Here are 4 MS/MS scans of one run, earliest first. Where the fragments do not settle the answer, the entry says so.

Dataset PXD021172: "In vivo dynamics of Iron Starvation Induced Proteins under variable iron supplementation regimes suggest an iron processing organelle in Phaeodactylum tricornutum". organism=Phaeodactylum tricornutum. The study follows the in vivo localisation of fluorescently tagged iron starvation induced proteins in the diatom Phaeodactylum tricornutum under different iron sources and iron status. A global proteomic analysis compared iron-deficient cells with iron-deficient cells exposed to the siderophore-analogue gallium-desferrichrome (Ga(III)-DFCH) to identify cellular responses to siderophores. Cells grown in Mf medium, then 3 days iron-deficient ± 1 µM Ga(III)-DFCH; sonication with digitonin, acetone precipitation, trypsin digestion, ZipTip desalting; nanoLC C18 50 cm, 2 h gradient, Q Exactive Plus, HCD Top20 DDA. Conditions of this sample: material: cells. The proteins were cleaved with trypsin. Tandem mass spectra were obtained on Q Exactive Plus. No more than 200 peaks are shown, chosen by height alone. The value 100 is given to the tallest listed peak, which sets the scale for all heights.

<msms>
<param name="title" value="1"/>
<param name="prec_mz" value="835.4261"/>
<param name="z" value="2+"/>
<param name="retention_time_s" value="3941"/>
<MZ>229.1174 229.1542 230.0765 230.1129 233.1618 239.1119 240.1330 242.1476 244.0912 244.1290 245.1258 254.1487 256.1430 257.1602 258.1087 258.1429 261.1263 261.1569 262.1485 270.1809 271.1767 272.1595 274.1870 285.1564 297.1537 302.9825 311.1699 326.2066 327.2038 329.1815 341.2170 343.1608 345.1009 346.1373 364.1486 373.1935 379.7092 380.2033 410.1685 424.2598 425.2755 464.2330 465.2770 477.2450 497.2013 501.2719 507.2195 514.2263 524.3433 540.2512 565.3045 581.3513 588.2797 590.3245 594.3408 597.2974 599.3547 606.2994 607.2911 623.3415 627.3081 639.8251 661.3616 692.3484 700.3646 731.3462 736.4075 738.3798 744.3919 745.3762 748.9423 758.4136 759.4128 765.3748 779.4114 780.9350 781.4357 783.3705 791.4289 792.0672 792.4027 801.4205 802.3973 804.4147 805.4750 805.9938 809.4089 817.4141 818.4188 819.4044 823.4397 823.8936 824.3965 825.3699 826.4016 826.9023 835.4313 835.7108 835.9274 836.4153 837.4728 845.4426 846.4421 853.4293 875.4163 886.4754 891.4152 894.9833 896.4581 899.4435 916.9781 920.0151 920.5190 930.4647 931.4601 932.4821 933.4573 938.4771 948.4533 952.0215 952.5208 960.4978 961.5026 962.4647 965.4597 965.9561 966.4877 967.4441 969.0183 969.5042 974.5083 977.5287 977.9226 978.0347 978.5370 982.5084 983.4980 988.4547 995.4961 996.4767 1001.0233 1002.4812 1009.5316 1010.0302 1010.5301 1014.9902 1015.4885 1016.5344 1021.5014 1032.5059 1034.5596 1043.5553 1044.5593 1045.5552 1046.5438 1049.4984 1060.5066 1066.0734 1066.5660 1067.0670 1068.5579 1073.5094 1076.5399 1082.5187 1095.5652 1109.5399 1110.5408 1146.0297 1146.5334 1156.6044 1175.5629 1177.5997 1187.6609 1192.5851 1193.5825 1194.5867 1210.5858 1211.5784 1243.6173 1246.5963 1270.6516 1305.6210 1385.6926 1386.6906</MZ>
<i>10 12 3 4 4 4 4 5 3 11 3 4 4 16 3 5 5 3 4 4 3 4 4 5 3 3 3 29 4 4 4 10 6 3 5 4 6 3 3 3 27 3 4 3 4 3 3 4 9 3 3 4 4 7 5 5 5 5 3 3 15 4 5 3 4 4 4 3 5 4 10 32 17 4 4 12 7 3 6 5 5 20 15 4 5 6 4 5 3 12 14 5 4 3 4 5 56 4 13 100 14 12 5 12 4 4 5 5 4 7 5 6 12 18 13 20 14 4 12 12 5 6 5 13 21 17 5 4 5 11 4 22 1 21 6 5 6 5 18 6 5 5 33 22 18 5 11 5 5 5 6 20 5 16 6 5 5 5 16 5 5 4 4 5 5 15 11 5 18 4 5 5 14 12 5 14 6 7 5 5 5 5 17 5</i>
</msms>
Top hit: (+57.02)-NLDNLLEGNLQDVR
Match confidence: 0.25
Annotation: 257.1602 [a2], 274.1870 [y2], 285.1564 [b2], 497.2013 [b4-NH3], 514.2263 [b4], 627.3081 [b5], 744.3919 [y6], 801.4205 [y7], 826.9023 [precursor-NH3++], 835.4313 [precursor++], 835.9274 [precursor++ 13C], 930.4647 [y8], 931.4601 [y8 13C], 1043.5553 [y9], 1044.5593 [y9 13C], 1270.6516 [y11], 1385.6926 [y12], 1386.6906 [y12 13C]

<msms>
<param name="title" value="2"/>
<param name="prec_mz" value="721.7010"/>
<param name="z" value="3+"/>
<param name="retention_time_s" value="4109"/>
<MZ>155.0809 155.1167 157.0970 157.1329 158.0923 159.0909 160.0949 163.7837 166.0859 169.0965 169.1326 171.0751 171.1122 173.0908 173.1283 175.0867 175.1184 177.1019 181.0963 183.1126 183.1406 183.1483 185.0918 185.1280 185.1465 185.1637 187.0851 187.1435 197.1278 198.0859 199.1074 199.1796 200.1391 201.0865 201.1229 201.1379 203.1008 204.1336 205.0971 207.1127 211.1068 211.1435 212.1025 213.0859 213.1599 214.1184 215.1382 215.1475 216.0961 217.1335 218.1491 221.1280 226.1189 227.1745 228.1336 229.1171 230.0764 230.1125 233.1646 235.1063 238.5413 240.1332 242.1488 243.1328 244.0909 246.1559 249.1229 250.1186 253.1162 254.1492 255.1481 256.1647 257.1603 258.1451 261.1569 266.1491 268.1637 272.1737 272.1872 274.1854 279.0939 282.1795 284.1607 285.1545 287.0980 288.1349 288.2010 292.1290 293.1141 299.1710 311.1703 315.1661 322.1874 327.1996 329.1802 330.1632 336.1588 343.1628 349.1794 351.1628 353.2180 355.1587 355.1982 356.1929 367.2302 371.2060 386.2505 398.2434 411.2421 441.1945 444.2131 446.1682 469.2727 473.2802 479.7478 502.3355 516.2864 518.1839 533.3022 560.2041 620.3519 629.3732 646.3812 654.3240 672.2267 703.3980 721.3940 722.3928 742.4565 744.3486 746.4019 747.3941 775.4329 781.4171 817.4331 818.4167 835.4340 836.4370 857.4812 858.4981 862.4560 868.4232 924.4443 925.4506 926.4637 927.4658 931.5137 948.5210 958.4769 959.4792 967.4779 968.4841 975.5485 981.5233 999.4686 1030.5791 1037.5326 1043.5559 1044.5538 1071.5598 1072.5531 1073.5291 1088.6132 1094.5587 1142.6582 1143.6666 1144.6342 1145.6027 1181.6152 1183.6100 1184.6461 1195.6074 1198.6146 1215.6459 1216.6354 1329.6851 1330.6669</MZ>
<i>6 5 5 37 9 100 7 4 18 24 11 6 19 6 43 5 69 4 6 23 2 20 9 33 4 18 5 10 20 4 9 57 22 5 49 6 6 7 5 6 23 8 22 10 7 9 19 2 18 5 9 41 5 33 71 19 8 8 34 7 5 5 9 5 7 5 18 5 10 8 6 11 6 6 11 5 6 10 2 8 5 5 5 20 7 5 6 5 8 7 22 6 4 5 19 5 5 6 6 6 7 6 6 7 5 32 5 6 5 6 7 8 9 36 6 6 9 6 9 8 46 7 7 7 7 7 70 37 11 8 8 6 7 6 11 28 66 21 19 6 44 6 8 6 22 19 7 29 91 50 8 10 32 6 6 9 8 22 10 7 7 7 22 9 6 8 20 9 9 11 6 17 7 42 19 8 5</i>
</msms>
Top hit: VQTVENYEH(+15.99)VLNTFAQVR
Match confidence: 0.70
Annotation: 158.0923 [y1-NH3], 175.1184 [y1], 200.1391 [a2], 211.1068 [b2-NH3], 228.1336 [b2], 257.1603 [y2-NH3], 274.1854 [y2], 299.1710 [int(AQV)], 311.1703 [b3-H2O], 327.1996 [int(VLN)], 329.1802 [b3], 330.1632 [int(TVE)], 446.1682 [int(YEH(+15.99))], 473.2802 [y4], 560.2041 [int(NYEH(+15.99))], 620.3519 [y5], 817.4331 [y7-H2O], 818.4167 [y7-NH3], 835.4340 [y7], 836.4370 [y7 13C], 868.4232 [y14++], 948.5210 [y8], 968.4841 [y16++], 1183.6100 [y10-NH3], 1329.6851 [y11]

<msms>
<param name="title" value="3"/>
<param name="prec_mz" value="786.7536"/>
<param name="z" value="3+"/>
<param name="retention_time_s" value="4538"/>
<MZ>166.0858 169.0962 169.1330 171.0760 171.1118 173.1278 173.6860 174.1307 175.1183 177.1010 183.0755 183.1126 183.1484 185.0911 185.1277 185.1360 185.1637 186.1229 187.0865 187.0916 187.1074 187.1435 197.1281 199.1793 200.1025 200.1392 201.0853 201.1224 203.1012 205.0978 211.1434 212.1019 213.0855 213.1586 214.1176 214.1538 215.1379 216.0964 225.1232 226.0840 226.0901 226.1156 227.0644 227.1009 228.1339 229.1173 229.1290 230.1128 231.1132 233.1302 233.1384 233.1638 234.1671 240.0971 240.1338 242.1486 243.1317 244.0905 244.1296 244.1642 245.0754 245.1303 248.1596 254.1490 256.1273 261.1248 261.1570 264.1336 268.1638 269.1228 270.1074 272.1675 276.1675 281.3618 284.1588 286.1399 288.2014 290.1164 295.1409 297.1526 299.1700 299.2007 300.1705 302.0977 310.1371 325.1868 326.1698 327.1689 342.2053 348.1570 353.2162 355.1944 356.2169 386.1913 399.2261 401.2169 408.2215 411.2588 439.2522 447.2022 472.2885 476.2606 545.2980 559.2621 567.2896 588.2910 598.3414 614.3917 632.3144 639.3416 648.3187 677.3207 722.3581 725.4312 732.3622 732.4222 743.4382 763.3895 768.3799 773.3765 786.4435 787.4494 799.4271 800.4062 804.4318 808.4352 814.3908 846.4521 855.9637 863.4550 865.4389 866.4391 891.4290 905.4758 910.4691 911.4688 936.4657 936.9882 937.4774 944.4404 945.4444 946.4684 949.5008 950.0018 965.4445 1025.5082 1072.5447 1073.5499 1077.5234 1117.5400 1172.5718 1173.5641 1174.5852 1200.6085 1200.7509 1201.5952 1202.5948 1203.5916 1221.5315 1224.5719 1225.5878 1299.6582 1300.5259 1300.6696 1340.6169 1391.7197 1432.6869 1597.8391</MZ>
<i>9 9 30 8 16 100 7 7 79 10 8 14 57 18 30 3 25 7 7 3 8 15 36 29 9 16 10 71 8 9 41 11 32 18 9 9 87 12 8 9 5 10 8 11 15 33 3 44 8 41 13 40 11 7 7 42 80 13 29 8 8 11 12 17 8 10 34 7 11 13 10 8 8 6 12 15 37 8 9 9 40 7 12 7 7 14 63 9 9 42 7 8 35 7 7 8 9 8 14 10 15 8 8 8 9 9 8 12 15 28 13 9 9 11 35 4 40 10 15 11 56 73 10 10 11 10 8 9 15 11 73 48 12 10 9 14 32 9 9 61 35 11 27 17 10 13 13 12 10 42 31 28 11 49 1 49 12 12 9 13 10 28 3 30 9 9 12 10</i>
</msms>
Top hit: TVM(+15.99)IWLANLVGAKPDWEELR selected as M+1
Match confidence: 0.98
Annotation: 173.1278 [a2], 174.1307 [a2 13C], 175.1183 [y1], 183.1126 [b2-H2O], 201.1224 [b2], 228.1339 [int(VGA)], 284.1588 [b3-CH4SO], 288.2014 [y2], 299.1700 [int(LAN)], 300.1705 [int(LAN) 13C], 348.1570 [b3], 399.2261 [y3-H2O], 447.2022 [int(M(+15.99)IW)], 732.3622 [y5], 799.4271 [y14++], 804.4318 [b15-H2O++], 855.9637 [y15++], 944.4404 [y7], 945.4444 [y7 13C], 1072.5447 [y8], 1073.5499 [y8 13C], 1200.6085 [y10], 1299.6582 [y11], 1300.6696 [y11 13C], 1597.8391 [y14]

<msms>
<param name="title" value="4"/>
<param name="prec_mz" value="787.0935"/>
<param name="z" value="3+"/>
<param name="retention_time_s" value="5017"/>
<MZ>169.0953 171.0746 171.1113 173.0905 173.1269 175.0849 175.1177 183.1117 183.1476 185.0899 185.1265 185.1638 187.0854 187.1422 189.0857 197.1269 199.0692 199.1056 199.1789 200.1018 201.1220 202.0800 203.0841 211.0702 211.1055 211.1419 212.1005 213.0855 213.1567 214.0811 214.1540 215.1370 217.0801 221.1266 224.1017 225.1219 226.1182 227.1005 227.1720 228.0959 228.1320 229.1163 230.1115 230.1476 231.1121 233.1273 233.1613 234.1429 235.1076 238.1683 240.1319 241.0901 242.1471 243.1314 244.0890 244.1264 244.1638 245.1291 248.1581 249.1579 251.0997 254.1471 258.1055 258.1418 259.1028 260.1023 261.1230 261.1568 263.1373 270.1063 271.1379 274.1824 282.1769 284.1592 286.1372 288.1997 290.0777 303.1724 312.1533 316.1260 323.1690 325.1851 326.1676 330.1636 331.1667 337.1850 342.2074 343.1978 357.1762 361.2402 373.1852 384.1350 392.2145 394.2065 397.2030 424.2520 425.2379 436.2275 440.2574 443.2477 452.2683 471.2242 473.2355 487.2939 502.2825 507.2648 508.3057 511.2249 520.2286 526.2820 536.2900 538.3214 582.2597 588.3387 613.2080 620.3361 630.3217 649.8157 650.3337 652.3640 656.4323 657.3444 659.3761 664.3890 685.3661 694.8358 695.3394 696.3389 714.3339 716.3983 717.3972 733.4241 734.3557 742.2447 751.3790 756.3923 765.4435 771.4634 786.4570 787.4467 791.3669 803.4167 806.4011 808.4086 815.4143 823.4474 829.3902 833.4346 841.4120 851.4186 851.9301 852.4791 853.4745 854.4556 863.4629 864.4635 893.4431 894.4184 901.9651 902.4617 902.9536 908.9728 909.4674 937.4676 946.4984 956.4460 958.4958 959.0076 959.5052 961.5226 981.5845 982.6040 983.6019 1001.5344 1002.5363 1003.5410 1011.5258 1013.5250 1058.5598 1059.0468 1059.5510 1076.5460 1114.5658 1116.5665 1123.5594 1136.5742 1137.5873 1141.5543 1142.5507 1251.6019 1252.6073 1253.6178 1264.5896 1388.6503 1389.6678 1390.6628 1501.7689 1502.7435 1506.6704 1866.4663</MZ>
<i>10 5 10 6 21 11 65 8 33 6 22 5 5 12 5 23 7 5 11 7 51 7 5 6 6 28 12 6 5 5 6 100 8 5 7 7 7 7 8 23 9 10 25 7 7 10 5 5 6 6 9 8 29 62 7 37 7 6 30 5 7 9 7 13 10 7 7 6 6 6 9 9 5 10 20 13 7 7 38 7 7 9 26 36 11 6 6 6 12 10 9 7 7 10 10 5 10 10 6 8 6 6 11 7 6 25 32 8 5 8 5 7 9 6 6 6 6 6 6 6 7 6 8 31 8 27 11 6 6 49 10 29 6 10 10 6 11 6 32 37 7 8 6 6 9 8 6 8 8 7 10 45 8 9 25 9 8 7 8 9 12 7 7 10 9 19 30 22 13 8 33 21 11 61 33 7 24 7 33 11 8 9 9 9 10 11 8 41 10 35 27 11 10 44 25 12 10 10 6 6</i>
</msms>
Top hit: IESILTSLLHDC(+57.02)LFGATLAQR selected as M+1
Match confidence: 0.90
Annotation: 175.1177 [y1], 212.1005 [int(GAT-H2O)], 215.1370 [a2], 225.1219 [b2-H2O], 230.1115 [int(GAT)], 231.1121 [int(GAT) 13C], 243.1314 [b2], 303.1724 [y2], 312.1533 [b3-H2O], 330.1636 [b3], 331.1667 [b3 13C], 425.2379 [b4-H2O], 443.2477 [b4], 487.2939 [y4], 538.3214 [b5-H2O], 588.3387 [y5], 659.3761 [y6], 694.8358 [y12++], 695.3394 [y12++ 13C], 716.3983 [y7], 717.3972 [y7 13C], 751.3790 [y13++], 841.4120 [b15-H2O++], 851.4186 [y15++], 863.4629 [y8], 864.4635 [y8 13C], 893.4431 [y16-NH3++], 901.9651 [y16++], 902.4617 [y16++ 13C], 958.4958 [y17++], 1058.5598 [y19++], 1114.5658 [y20-NH3++], 1136.5742 [y10], 1137.5873 [y10 13C], 1251.6019 [y11], 1252.6073 [y11 13C], 1253.6178 [y11 13C2], 1388.6503 [y12], 1501.7689 [y13]